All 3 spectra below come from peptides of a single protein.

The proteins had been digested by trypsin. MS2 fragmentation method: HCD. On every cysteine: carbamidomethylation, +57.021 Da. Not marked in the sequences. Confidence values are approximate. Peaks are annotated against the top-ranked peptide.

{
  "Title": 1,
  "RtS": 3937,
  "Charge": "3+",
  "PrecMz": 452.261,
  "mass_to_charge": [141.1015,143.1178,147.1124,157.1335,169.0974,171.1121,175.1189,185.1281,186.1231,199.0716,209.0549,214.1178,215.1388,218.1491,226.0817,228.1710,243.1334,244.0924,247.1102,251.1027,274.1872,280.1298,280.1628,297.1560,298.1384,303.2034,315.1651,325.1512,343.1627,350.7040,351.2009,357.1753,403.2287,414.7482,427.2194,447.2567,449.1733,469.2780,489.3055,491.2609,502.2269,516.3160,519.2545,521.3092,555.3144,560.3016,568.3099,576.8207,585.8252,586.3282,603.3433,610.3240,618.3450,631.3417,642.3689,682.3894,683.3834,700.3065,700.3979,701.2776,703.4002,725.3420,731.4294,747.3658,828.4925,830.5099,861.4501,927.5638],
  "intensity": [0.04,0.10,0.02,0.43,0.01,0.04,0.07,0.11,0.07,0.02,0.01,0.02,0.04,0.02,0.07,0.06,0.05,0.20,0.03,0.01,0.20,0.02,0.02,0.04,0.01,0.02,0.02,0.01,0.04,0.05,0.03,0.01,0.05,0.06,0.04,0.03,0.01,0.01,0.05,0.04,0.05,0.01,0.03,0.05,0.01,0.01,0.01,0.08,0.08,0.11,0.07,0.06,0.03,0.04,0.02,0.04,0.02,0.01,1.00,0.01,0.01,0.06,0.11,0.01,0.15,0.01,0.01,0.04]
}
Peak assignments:
| m/z | ion |
|---|---|
| 175.1189 | y1 +R |
| 274.1872 | y2 +V |
| 403.2287 | y3 +E |
| 516.3160 | y4 +I |
| 603.3433 | y5 +S |
| 700.3979 | y6 +P |
| 350.7040 | y6^2+ |
| 828.4925 | y7 +K |
| 414.7482 | y7^2+ |
| 927.5638 | y8 +V |
| 521.3092 | y9^2+ +N |
| 585.8252 | y10^2+ +E |
| 642.3689 | y11^2+ +L |
| 185.1281 | b2 +AL |
| 586.3282 | y5-NH3 |
| 682.3894 | y6-H2O |
| 576.8207 | y10-H2O^2+ |
| 157.1335 | a2 |
| 186.1231 | int. NV-CO |
| 214.1178 | int. NV |
| 215.1388 | int. LE-CO |
| 226.0817 | int. EN-H2O |
| 228.1710 | int. VK |
| 243.1334 | int. LE |
| 244.0924 | int. EN |
| 325.1512 | int. ENV-H2O |
| 343.1627 | int. ENV |
| 357.1753 | int. LEN |
| 427.2194 | int. PSIE |
First choice: ALENVKPSIEVR, 0.99
Another precursor seems to contribute: AVLESVGVK (2+, m/z 451.27): y1 147.1124, b2 171.1121, y3 303.2034, y5 489.3055, y6 618.3450, y7 731.4294

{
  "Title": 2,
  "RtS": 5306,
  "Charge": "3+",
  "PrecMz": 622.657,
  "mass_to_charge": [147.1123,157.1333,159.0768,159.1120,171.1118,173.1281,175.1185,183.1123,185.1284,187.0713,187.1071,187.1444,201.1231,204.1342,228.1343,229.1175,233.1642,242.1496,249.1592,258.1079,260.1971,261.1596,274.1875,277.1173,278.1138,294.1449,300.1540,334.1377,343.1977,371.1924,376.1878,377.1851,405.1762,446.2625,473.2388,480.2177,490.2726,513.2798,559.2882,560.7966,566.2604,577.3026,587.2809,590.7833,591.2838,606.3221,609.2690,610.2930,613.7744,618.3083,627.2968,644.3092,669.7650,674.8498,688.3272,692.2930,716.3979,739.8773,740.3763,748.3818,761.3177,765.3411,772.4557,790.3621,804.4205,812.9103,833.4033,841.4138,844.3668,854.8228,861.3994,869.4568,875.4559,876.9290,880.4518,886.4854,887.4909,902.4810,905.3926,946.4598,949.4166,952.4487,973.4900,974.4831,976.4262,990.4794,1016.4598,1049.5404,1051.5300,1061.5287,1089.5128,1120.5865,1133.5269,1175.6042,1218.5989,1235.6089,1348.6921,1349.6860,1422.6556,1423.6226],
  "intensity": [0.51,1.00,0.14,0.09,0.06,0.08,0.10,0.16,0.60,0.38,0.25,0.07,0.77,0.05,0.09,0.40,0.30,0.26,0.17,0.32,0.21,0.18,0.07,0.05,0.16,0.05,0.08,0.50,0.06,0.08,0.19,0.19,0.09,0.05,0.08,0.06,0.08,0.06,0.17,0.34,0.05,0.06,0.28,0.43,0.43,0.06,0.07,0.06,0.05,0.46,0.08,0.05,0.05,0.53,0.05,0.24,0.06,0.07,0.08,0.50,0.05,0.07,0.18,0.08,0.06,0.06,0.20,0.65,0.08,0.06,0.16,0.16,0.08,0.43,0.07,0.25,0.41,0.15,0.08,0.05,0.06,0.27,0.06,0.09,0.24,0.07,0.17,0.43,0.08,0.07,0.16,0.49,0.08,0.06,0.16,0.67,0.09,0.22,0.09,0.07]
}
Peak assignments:
| m/z | ion |
|---|---|
| 147.1123 | y1 +K |
| 260.1971 | y2 +I |
| 886.4854 | y8 |
| 1049.5404 | y9 +Y |
| 1120.5865 | y10 +A |
| 560.7966 | y10^2+ |
| 1235.6089 | y11 +D |
| 618.3083 | y11^2+ |
| 1348.6921 | y12 +L |
| 674.8498 | y12^2+ |
| 748.3818 | y13^2+ +F |
| 812.9103 | y14^2+ +E |
| 841.4138 | y15^2+ +G |
| 876.9290 | y16^2+ +A |
| 185.1284 | b2 +LA |
| 242.1496 | b3 +G |
| 371.1924 | b4 +E |
| 869.4568 | y8-NH3 |
| 1218.5989 | y11-NH3 |
| 739.8773 | y13-NH3^2+ |
| 157.1333 | a2 |
| 343.1977 | a4 |
| 159.0768 | int. GE-CO |
| 187.0713 | int. GE |
| 201.1231 | int. LD-CO |
| 229.1175 | int. LD |
| 233.1642 | int. FL-CO |
| 258.1079 | int. AGE |
| 261.1596 | int. FL |
| 277.1173 | int. EF |
| 278.1138 | int. YN |
| 300.1540 | int. LDA |
| 334.1377 | int. GEF |
| 376.1878 | int. FLD |
| 405.1762 | int. AGEF |
| 740.3763 | y13-NH3^2+ 13C |
First choice: LAGEFLDAYNNRGNAIK, 0.99

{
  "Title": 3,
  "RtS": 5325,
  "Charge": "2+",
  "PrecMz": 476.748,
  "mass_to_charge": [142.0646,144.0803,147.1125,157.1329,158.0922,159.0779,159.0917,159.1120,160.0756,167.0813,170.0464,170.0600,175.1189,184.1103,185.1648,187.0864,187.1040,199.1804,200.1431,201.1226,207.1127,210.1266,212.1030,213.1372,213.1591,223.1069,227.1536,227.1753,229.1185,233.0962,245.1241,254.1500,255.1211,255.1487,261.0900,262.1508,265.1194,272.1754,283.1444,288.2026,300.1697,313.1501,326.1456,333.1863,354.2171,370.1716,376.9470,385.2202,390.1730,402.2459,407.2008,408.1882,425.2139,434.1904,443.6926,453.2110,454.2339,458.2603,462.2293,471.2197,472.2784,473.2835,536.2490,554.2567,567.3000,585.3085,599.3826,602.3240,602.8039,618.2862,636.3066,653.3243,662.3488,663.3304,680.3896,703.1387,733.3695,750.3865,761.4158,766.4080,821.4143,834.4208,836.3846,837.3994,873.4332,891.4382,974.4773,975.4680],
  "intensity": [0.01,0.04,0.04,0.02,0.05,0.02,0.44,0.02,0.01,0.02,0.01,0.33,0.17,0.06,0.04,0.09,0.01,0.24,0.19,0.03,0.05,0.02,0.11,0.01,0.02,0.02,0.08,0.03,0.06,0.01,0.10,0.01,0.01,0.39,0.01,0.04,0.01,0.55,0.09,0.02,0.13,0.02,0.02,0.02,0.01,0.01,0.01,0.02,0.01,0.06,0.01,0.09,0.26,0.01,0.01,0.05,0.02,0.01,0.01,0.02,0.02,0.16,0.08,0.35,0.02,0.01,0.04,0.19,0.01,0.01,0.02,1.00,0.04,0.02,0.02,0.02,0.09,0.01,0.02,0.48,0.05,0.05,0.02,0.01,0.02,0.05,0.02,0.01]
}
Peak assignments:
| m/z | ion |
|---|---|
| 175.1189 | y1 +R |
| 262.1508 | y2 +S |
| 425.2139 | y3 +Y |
| 554.2567 | y4 +E |
| 653.3243 | y5 +V |
| 766.4080 | y6 +L |
| 300.1697 | b2 +WL |
| 158.0922 | y1-NH3 |
| 245.1241 | y2-NH3 |
| 407.2008 | y3-H2O |
| 408.1882 | y3-NH3 |
| 536.2490 | y4-H2O |
| 272.1754 | a2 |
| 185.1648 | int. LV-CO |
| 201.1226 | int. VE-CO |
| 213.1591 | int. LV |
| 229.1185 | int. VE |
| 159.0917 | immonium W |
First choice: WLVEYSR, 0.99
Another precursor seems to contribute: LIPNTGTMEANLR (3+, m/z 477.25): b2 227.1753, y2 288.2026, y3 402.2459, y4 473.2835, y5 602.3240, y6 733.3695, y8 891.4382

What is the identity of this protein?
Small ribosomal subunit protein uS7 (rpsG, Q6MJ12, Bdellovibrio bacteriovorus).

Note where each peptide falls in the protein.
ALENVKPSIEVR (66-77), WLVEYSR (104-110), LAGEFLDAYNNRGNAIK (121-137).

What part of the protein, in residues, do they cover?
A total of 36 of 157 residues (23%).